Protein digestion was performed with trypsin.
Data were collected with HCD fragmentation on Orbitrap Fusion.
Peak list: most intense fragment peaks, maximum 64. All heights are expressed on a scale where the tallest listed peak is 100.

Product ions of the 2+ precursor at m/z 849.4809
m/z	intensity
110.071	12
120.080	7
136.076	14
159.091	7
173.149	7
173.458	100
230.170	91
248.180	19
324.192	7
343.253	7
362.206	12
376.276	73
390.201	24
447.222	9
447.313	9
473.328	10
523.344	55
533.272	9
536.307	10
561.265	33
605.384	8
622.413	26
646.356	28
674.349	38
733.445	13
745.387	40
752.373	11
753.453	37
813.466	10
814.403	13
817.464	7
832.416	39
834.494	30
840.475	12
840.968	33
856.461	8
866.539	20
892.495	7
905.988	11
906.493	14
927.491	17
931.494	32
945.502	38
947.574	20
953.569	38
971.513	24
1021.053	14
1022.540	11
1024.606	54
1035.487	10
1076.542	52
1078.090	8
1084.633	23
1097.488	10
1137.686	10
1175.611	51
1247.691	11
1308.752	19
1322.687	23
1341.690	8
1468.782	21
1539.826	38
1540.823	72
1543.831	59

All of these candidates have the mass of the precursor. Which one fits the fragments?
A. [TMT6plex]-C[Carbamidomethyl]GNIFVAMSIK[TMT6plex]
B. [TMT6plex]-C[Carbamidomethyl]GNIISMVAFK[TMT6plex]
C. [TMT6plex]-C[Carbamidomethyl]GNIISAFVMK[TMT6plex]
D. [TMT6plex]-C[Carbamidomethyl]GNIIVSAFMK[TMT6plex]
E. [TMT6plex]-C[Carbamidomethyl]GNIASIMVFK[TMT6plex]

E fits best.

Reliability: 0.99
Assigned peaks: 230.170 (whole tag); 376.276 (y1); 523.344 (y2); 1024.606 (y7); 1076.542 (b8); 1175.611 (b9); 745.387 (b5); 832.416 (b6); 945.502 (b7); 674.349 (b4); 953.569 (y6); 753.453 (y4); 840.968 (precursor-NH3++); 561.265 (b3); 646.356 (a4); 622.413 (y3); 390.201 (b1); 1322.687 (b10); 866.539 (y5); 1308.752 (y10); 927.491 (b7-H2O); 814.403 (b6-H2O); 362.206 (a1); 840.475 (precursor-H2O++); 1137.686 (y8); 447.222 (b2); 533.272 (a3); 605.384 (y3-NH3); 120.080 (immonium F)